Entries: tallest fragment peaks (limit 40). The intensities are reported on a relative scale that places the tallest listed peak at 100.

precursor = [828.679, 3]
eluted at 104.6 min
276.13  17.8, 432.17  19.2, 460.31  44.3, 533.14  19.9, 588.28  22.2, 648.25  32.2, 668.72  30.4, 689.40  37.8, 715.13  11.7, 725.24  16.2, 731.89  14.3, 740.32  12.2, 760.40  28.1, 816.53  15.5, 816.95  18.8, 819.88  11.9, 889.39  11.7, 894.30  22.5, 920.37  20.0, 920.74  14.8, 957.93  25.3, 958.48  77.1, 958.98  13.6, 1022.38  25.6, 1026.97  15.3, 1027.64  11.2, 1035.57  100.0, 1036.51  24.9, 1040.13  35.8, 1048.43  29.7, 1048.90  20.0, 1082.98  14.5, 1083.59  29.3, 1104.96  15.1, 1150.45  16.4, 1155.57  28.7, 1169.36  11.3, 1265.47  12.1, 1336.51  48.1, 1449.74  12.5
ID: NADMSEDMQQDAIDC(cam)ATQALEK (very high)
Matched intensity: 65% | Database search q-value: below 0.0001 | Protein's organism: Prymnesium parvum | Precursor neutral mass: 2483.015 Da | Residues whose order the peaks leave open: N1-M4, S5-E6, D7-M8
Ion assignments: [(276.13, "y2+"), (460.31, "y4+"), (588.28, "y5+"), (689.40, "y6+"), (760.40, "y7+"), (920.37, "y8+"), (1035.57, "y9+"), (731.89, "y13++"), (1026.97, "y18++"), (432.17, "b4+"), (648.25, "b6+"), (894.30, "b8+"), (1022.38, "b9+"), (1150.45, "b10+"), (1265.47, "b11+"), (1336.51, "b12+"), (668.72, "b12++"), (725.24, "b13++"), (1048.43, "b19++"), (1104.96, "b20++"), (1169.36, "b21++"), (1083.59, "y19-H2O++"), (889.39, "b16-H2O++"), (1036.51, "y9+ isotope")]

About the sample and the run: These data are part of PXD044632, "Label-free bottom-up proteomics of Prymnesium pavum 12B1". Sample: Prymnesium parvum. Experimental condition: strain: 12B1; material: lyophilized cell pellet; extract: tryptic peptides (urea/SDS lysate). The digesting enzyme was trypsin. Acquisition: CID on Orbitrap Fusion. MS2 resolution: low (0.5 m/z tolerance).